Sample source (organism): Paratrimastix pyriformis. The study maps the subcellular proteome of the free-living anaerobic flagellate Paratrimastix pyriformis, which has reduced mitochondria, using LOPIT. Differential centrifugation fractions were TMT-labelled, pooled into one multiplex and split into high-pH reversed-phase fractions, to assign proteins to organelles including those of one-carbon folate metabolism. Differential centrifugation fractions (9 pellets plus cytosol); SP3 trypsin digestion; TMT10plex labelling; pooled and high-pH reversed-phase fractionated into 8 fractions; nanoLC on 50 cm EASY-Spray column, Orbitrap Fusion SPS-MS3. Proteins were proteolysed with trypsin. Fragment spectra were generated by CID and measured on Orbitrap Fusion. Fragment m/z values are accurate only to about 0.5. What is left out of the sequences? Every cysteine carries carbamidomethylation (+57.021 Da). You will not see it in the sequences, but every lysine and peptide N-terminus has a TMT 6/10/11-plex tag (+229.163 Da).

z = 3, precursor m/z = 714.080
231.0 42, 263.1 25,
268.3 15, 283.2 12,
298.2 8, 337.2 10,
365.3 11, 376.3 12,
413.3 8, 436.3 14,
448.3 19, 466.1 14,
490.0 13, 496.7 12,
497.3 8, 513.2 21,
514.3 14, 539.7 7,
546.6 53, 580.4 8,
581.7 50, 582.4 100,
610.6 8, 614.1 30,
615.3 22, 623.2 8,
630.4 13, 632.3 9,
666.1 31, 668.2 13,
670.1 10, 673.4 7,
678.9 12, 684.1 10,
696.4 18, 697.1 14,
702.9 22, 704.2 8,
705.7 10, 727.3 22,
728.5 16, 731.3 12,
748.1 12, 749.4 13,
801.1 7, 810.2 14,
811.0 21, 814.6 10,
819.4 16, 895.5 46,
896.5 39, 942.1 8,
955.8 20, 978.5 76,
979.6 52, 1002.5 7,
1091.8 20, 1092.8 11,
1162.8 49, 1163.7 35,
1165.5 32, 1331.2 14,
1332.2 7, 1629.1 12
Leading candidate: LTLGLPAPVAPAPVTPANPD
Probability correct: 0.90
Mods: only the fixed ones
Formula: C96[13C]4H163N22[15N]O28
Cleavages seen: 9 of 19
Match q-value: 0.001
Species: Paratrimastix pyriformis
Neutral mass: 2139.218 Da
Cleavage: one end was not made by the enzyme
Explained peaks:
ion	m/z
y2	231.0
b7++	448.3
y5	513.2
b10++	581.7
y6	614.1
b11++	630.4
b12++	666.1
y7-NH3	696.4
b5	727.3
y8	810.2
b15++	814.6
b7	895.5
b18++	955.8
y10	978.5
y10 M+1	979.6
b9	1091.8
b9 M+1	1092.8
b10	1162.8
b10 M+1	1163.7